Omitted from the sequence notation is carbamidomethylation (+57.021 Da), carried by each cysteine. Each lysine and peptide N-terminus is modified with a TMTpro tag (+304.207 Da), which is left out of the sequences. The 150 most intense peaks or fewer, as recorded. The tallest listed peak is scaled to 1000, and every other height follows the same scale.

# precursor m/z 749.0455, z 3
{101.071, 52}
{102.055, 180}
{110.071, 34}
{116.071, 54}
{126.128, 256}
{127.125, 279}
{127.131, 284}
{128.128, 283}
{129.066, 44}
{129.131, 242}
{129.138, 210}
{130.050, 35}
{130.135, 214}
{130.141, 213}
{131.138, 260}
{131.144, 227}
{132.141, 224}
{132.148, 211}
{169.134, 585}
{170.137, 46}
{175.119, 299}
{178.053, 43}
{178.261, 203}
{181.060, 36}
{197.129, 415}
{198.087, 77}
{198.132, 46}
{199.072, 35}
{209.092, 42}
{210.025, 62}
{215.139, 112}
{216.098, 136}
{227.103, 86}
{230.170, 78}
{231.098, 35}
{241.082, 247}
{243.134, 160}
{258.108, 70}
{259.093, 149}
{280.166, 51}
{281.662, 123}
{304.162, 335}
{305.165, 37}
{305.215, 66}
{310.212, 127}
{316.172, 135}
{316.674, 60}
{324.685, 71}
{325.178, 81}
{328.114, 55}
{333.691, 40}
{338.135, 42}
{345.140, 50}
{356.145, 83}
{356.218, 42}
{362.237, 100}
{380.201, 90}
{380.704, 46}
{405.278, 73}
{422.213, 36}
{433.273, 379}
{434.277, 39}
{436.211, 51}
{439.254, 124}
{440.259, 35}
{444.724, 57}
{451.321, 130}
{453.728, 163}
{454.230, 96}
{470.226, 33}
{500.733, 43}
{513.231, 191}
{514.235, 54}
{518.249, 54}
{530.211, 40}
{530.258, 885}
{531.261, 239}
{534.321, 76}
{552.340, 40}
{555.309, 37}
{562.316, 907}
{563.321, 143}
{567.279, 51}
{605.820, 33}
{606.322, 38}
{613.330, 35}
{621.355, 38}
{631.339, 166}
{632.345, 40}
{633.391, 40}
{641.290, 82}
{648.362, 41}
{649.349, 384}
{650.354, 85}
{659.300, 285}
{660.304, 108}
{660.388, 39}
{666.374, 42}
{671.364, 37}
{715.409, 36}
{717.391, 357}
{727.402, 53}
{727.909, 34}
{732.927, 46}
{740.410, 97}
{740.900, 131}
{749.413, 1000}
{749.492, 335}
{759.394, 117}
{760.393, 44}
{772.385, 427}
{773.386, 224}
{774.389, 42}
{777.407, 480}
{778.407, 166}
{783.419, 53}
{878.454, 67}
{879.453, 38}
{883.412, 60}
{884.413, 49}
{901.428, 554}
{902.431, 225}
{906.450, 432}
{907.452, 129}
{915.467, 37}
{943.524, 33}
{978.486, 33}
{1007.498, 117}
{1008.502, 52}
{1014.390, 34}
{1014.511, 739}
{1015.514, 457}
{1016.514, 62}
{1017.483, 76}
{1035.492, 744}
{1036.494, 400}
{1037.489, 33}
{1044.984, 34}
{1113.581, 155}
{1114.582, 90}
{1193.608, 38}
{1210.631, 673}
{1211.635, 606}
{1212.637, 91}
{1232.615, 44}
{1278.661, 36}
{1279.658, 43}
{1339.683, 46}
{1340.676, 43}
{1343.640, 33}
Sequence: GAESQEEPVLELEPEER
Posterior probability: 99%
Calculated monoisotopic mass: 2244.1082 Da
Explained intensity: 83%
Taxon: Mus musculus
Precursor neutral mass: 2244.115 Da
Fragment matches: 749.413 -> a(5) | 562.316 -> b(3) | 530.258 -> y(4) | 1035.492 -> b(7) | 1014.511 -> y(8) | 1210.631 -> y(10) | 1211.635 -> y(10)+i | 169.134 -> int(PV-CO) | 901.428 -> y(7) | 777.407 -> b(5) | 1015.514 -> y(8)+i | 906.450 -> b(6) | 772.385 -> y(6) | 197.129 -> int(PV) | 1036.494 -> b(7)+i | 649.349 -> b(4) | 433.273 -> b(2) | 304.162 -> y(2) | 175.119 -> y(1) | 659.300 -> y(5) | 127.131 -> reporter | 128.128 -> reporter | 127.125 -> reporter | 131.138 -> reporter | 126.128 -> reporter | 241.082 -> int(EE-H2O) | 129.131 -> reporter | 531.261 -> y(4)+i | 131.144 -> reporter | 902.431 -> y(7)+i | 773.386 -> y(6)+i | 132.141 -> reporter | 130.135 -> reporter | 130.141 -> reporter | 132.148 -> reporter | 129.138 -> reporter | 513.231 -> y(4)-NH3 | 102.055 -> imm E | 778.407 -> b(5)+i | 631.339 -> b(4)-H2O | 243.134 -> int(LE) | 1113.581 -> y(9) | 259.093 -> int(EE) | 563.321 -> b(3)+i | 216.098 -> int(SQ) | 907.452 -> b(6)+i | 310.212 -> int(PVL) | 439.254 -> int(EPVL) | 759.394 -> b(5)-H2O | 1007.498 -> a(7) | 215.139 -> int(LE-CO) | 660.304 -> y(5)+i | 362.237 -> b(1) | 1212.637 -> y(10)+2i | 1114.582 -> y(9)+i | 227.103 -> int(EP) | 650.354 -> b(4)+i | 356.145 -> int(EEP) | 641.290 -> y(5)-H2O | 198.087 -> int(SQ-H2O) | 1017.483 -> b(7)-H2O | 534.321 -> a(3) | 405.278 -> a(2) | 258.108 -> int(QE) | 878.454 -> a(6) | 305.215 -> whole tag | 1016.514 -> y(8)+2i | 883.412 -> y(7)-H2O | 514.235 -> y(4)-NH3+i | 101.071 -> imm Q | 1008.502 -> a(7)+i | 345.140 -> int(ESQ) | 884.413 -> y(7)-H2O+i | 198.132 -> int(PV)+i | 1339.683 -> y(11) | 170.137 -> int(PV-CO)+i | 760.393 -> b(5)-H2O+i | 1340.676 -> y(11)+i | 338.135 -> int(EEP-H2O) | 209.092 -> int(EP-H2O) | 356.218 -> int(LEL) | 774.389 -> y(6)+2i | 552.340 -> int(PVLEL) | 632.345 -> b(4)-H2O+i | 434.277 -> b(2)+i | 1193.608 -> y(10)-NH3 | 621.355 -> a(4) | 606.322 -> y(10)(2+)+i | 879.453 -> a(6)+i | 305.165 -> y(2)+i | 440.259 -> int(EPVL)+i | 231.098 -> int(EE-CO) | 1037.489 -> b(7)+2i | 605.820 -> y(10)(2+)

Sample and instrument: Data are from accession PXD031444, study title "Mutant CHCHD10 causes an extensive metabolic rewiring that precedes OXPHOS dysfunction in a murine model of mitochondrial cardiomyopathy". The sample originates from Mus musculus. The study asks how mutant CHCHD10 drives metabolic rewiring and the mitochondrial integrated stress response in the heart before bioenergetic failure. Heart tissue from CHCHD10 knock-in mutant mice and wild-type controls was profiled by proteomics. Sample details: material: heart. Protein digestion was performed with trypsin. MS/MS on Orbitrap Fusion Lumos, fragmentation by HCD.